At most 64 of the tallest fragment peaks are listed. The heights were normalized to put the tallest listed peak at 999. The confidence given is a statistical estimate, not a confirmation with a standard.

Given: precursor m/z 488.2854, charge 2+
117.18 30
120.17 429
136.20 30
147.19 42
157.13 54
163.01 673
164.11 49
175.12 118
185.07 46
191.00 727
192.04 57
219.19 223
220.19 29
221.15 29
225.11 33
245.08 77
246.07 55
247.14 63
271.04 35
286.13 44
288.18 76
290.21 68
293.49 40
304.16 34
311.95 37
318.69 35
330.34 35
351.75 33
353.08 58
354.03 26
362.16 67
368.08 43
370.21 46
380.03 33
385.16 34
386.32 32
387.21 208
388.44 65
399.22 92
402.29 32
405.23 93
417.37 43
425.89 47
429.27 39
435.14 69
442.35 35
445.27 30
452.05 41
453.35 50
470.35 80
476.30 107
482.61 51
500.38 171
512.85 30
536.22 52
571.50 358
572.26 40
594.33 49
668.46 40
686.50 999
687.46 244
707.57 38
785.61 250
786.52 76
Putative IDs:
1) (carb)-FVDAIVIR 0.90
Monoisotopic mass: 974.5549 Da
Intensity explained: 67%
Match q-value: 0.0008
Observed mass: 974.556 Da
Order not fixed by the main ion series: I5-V6
Peak annotations: 686.50: y6+, 191.00: b1+, 163.01: a1+, 120.17: immonium F, 571.50: y5+, 785.61: y7+, 687.46: y6+ isotope, 387.21: b3-H2O+, 500.38: y4+, 175.12: y1+, 476.30: b4+, 405.23: b3+, 786.52: y7+ isotope, 288.18: y2+, 290.21: b2+, 157.13: y1-H2O+, 668.46: y6-H2O+

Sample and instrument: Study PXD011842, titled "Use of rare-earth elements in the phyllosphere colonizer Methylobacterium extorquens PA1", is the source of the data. Species: Methylorubrum extorquens PA1. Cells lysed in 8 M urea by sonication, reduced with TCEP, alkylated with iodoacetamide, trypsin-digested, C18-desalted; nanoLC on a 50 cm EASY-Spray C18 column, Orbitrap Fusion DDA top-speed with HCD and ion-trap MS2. The sample: strain: PA1; material: bacterial cells. Digestion enzyme: trypsin. Spectra were recorded on Orbitrap Fusion using HCD fragmentation. Fragment tolerance: 0.5 m/z.